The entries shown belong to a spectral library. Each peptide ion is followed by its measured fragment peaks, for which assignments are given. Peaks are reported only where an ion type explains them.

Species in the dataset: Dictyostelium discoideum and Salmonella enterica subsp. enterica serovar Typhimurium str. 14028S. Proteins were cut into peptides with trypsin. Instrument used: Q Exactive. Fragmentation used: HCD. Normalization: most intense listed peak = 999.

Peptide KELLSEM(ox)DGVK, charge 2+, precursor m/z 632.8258
101.107	46	a1
129.102	999	y1-18
130.086	152	y1-17
147.112	290	y1
240.133	315	b2-18
241.117	90	b2-17
258.144	167	b2
303.202	231	y3
371.227	166	b3
484.307	151	b4
600.826	367	precursor-64^2
624.310	69	precursor-17^2
717.333	222	y7-64
781.335	439	y7
894.416	257	y8
943.499	293	y9-64
1007.508	292	y9
1019.449	55	b9
1118.531	69	b10
1136.530	192	y10
P(correct): 0.99

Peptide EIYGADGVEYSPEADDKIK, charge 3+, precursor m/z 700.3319
101.071	22	GA-28 internal
102.055	53	a1
129.065	93	GA internal
129.102	149	y1-18
130.086	55	y1-17
136.075	999	immonium Y
147.112	97	y1
157.096	52	GV internal
185.092	25	SP internal
193.097	33	YG-28 internal
199.108	35	PE-28 internal
201.124	32	VE-28 internal
215.138	675	a2
221.091	123	YG internal
225.122	76	b2-18
227.102	44	PE internal
229.116	58	VE internal
243.132	166	b2
244.091	40	GAD internal
244.129	40	DK internal
260.195	47	y2
272.123	44	DGV internal
286.140	34	GVE internal
292.127	46	YGA internal
298.139	35	PEA internal
301.113	31	GADG internal
388.184	121	b3-18
388.289	64	y3
407.153	79	YGAD internal
413.166	27	PEAD internal
445.206	124	b4-18
458.241	188	y8^2
501.757	60	y9^2
503.313	66	y4
516.242	23	b5-18
528.194	35	PEADD internal
618.341	38	y5
638.805	28	y11-18^2
647.807	40	y11^2
656.284	75	PEADDK internal
689.383	91	y6
725.853	56	y13^2
783.363	69	y14^2
818.412	61	y7
818.889	25	y15^2
838.386	26	y16-18^2
847.393	99	y16^2
897.467	24	y8-18
915.473	411	y8
928.921	70	y17^2
984.490	24	y9-18
1002.504	242	y9
1165.570	142	y10
1276.591	47	y11-18
1294.605	138	y11
P(correct): 0.99

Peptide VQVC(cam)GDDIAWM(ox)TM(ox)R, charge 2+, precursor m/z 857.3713
133.043	16	immonium C(cam)
175.118	65	y1
200.138	88	a2
211.107	173	b2-17
228.133	999	b2
232.110	16	VC(cam)-28 internal
260.104	99	VC(cam) internal
327.200	203	b3
333.084	60	C(cam)GD internal
388.160	16	QVC(cam) internal
423.199	93	y3
432.150	17	VC(cam)GD internal
448.111	91	C(cam)GDD internal
506.233	79	y4-64
570.236	132	y4
692.316	110	y5-64
756.311	142	y5
763.348	156	y6-64
827.348	202	y6
876.428	70	y7-64
940.430	22	y7
991.458	72	y8-64
1055.448	93	y8
1106.484	29	y9-64
1163.502	195	y10-64
1170.483	23	y9
1227.509	142	y10
1323.538	192	y11-64
1387.541	125	y11
1486.589	105	y12
P(correct): 0.99

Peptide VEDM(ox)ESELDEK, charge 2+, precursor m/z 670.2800
102.055	88	immonium E
129.102	157	y1-18
130.086	77	y1-17
147.112	155	y1
199.070	84	ES-18 internal
201.123	999	a2
217.081	31	ES internal
227.065	20	ED-18 internal
229.117	475	b2
245.075	52	ED internal
258.144	222	y2-18
263.069	124	DM(ox) internal
276.154	356	y2
277.084	44	M(ox)E internal
344.144	175	b3
373.170	15	y3-18
374.101	160	EDM(ox)-18 internal
391.180	236	y3
392.111	102	EDM(ox) internal
445.190	12	SELD internal
459.206	12	ESEL internal
466.714	36	y8-64^2
491.177	15	b4
498.709	49	y8^2
504.264	206	y4
521.150	13	EDM(ox)E internal
524.226	79	y9-64^2
556.222	92	y9^2
615.295	17	y5-18
633.308	134	y5
638.279	96	precursor-64^2
643.256	16	b6-64
720.338	397	y6
831.369	104	y7-18
836.301	45	b7
849.382	307	y7
932.422	93	y8-64
996.416	122	y8
1047.443	317	y9-64
1093.422	42	y9-18
1111.442	427	y9
1176.490	68	y10-64
1222.457	63	y10-18
1240.481	121	y10
P(correct): 0.99